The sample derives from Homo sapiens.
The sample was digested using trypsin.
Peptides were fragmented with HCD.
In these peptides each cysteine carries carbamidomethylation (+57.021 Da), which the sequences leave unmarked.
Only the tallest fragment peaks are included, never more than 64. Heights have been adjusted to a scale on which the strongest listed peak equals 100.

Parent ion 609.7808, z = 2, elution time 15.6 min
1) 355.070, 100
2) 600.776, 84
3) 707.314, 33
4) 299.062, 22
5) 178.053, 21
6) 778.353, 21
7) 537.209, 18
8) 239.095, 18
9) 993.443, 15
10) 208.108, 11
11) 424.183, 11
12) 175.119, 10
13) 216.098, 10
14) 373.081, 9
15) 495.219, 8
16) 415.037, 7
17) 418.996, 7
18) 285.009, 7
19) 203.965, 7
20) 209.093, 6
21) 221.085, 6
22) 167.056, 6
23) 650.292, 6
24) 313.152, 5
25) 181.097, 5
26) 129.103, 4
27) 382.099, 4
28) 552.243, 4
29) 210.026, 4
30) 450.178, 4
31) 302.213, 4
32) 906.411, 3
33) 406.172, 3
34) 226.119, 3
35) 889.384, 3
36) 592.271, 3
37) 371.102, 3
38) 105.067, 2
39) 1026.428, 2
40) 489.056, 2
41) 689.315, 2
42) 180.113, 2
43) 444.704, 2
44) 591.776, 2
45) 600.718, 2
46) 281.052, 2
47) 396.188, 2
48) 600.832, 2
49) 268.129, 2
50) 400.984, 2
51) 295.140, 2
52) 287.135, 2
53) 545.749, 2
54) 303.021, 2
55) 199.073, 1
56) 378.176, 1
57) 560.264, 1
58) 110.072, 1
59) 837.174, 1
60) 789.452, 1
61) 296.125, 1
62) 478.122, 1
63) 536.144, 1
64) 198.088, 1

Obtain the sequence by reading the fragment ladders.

The precursor sits at m/z 609.7808 with charge 2+, so the neutral mass is 1217.547 Da.

y series | from C-terminus | start H2O + H+ (19.018):
y1 175.119: +156.101 = R
y3 450.178: +275.059 = perhaps C(+57.02) + D (order unknown)
y4 537.209: +87.031 = S
y5 650.292: +113.083 = L/I
y6 707.314: +57.022 = G
y7 778.353: +71.039 = A
y8 906.411: +128.058 = Q
y9 993.443: +87.032 = S
Gap between the last y ion and the whole peptide (MH+): 225.11 = perhaps P + Q (order unknown)

Take a proton (1.007) as the start and read the b series from the N-terminus:
b2 226.119: +225.112 = perhaps P + Q (order unknown)
b3 313.152: +87.033 = S

Putting the steps together: [gap 225.112]SQAGLS[gap 275.059]R. This is not a full sequence. L stands for leucine or isoleucine, which have the same mass.

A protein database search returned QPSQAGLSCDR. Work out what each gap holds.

225.112 = QP (calculated 225.111)
275.059 = C(+57.02)D (calculated 275.058)
The whole peptide comes to 1217.546 Da, against 1217.547 measured.

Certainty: 99%
Explained peaks: 175.12 -> y1, 198.09 -> SQ-18 internal, 208.11 -> b2-18, 209.09 -> b2-17, 216.10 -> SQ internal, 226.12 -> b2, 287.14 -> SQA internal, 295.14 -> b3-18, 296.13 -> b3-17, 313.15 -> b3, 424.18 -> b4-17, 444.70 -> y8-18(2+), 450.18 -> y3, 495.22 -> b5-17, 537.21 -> y4, 545.75 -> y10(2+), 552.24 -> b6-17, 600.78 -> parent-18(2+), 650.29 -> y5, 707.31 -> y6, 778.35 -> y7, 889.38 -> y8-17, 906.41 -> y8, 993.44 -> y9, 1026.43 -> b10-18